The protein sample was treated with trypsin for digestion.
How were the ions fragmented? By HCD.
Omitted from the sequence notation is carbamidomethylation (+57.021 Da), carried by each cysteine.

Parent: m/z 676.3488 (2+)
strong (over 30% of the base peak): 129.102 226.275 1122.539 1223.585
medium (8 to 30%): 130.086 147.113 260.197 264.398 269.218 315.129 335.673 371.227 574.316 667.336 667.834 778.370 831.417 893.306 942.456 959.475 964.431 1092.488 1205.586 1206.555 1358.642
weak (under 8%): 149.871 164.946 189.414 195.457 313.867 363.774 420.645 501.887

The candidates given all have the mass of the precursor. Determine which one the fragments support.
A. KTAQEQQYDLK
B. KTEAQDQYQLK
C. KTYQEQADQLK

Answer: C
Matched b and y ions: 6 for A, 7 for B and 10 for C.

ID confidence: 99%
Annotation: 129.102 = y1-H2O, 130.086 = y1-NH3, 147.113 = y1, 260.197 = y2, 315.129 = int(QAD), 371.227 = y3-NH3, 574.316 = y5, 667.336 = precursor-H2O 2+, 667.834 = precursor-NH3 2+, 778.370 = b6, 831.417 = y7, 942.456 = y8-NH3, 959.475 = y8, 964.431 = b8, 1092.488 = b9, 1122.539 = y9, 1206.555 = y10-NH3, 1223.585 = y10